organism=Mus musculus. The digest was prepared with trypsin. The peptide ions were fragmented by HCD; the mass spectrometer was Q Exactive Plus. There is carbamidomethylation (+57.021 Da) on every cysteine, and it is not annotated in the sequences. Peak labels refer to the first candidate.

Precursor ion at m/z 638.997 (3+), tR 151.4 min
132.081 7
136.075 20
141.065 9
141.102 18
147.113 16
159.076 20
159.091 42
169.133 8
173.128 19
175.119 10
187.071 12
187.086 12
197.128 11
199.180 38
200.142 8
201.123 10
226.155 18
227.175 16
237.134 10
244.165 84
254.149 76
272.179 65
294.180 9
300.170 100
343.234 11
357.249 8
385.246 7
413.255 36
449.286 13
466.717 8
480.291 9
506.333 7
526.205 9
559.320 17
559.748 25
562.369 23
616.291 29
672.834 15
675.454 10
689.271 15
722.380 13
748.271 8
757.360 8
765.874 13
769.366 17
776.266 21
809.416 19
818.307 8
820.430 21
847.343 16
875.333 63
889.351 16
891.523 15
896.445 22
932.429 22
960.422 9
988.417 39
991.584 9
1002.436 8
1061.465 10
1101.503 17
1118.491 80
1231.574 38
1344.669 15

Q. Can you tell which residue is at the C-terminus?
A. K, that is, lysine.

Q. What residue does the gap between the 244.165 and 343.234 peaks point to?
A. The peaks are 99.069 apart, matching valine (V) with residue mass 99.068.

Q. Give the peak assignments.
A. 147.113 = y1 +K | 244.165 = y2 +P | 343.234 = y3 +V | 480.291 = y4 +H | 769.366 = y6 +CE | 932.429 = y7 +Y | 466.717 = y7(2+) | 1061.465 = y8 +E | 1118.491 = y9 +G | 559.748 = y9(2+) | 1231.574 = y10 +I | 616.291 = y10(2+) | 1344.669 = y11 +L | 672.834 = y11(2+) | 765.874 = y12(2+) +W | 159.076 = b2 +AS | 385.246 = b4 +IL | 226.155 = y2-18 | 757.360 = y12-17(2+) | 141.065 = b2-18 | 254.149 = b3-18 | 357.249 = a4 | 169.133 = int. VP-28 | 173.128 = int. SI-28 | 187.071 = int. GE | 197.128 = int. VP | 199.180 = int. IL-28 | 201.123 = int. SI | 227.175 = int. IL | 237.134 = int. HV | 300.170 = int. LW | 413.255 = int. ILW | 526.205 = int. CEHV | 136.075 = immonium Y | 159.091 = immonium W

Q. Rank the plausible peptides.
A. ASILWLIGEYCEHVPK
Match confidence: very high, 99%
Close rivals: none

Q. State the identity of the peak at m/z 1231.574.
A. m/z 1231.574: y10, the last 10 residues (IGEYCEHVPK), charge 1+.

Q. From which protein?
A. AP-3 complex subunit beta-2 (Ap3b2, Q9JME5), residues 502 to 517.

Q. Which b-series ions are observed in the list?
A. b2 and b4.

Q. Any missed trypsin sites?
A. The peptide contains none.